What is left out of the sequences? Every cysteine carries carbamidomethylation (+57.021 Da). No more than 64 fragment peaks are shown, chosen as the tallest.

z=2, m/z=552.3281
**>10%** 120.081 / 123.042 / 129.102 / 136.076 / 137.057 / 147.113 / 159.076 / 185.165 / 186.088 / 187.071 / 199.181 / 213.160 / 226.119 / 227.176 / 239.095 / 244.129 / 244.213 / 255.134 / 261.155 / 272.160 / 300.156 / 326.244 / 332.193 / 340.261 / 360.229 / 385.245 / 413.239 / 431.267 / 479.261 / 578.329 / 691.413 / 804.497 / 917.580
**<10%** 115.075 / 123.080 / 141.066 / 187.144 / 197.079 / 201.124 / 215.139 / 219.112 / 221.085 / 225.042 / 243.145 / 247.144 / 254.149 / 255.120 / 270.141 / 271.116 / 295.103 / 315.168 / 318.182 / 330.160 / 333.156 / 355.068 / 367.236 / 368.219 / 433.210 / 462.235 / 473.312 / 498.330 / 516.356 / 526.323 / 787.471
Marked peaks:
147.113  y(1)
261.155  y(2)
332.193  y(3)
479.261  y(4)
578.329  y(5)
691.413  y(6)
804.497  y(7)
917.580  y(8)
187.071  b(2)
300.156  b(3)
413.239  b(4)
526.323  b(5)
129.102  y(1)-H2O
243.145  y(2)-H2O
244.129  y(2)-NH3
315.168  y(3)-NH3
462.235  y(4)-NH3
787.471  y(7)-NH3
159.076  a(2)
272.160  a(3)
385.245  a(4)
498.330  a(5)
185.165  internal LV-CO
186.088  internal AN
199.181  internal IL-CO
213.160  internal LV
219.112  internal FA
227.176  internal IL
247.144  internal VF
318.182  internal VFA
326.244  internal LLV
333.156  internal FAN
340.261  internal ILL
360.229  internal LVF
431.267  internal LVFA
473.312  internal LLVF
120.081  imm F
Peptide matches:
  N[Deamidated]AILLVFANK, 0.98
Mods: deamidation on N1
Elemental formula: C52H86N12O14
Monoisotopic mass: 1102.6386 Da
Error: +2.7 ppm
Bond coverage: 8 of 9
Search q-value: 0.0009
Order taken from the database: N1-A2

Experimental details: Sample organism: Entamoeba histolytica HM-1:IMSS. Sample conditions: strain: HM-1:IMSS; material: trophozoites; genotype: HA-EhRacM overexpression; treatment: DSP crosslinking; medium: BIS medium; extract: anti-HA co-immunoprecipitation eluate. The protease here was trypsin. Spectra were acquired on Orbitrap Fusion Lumos.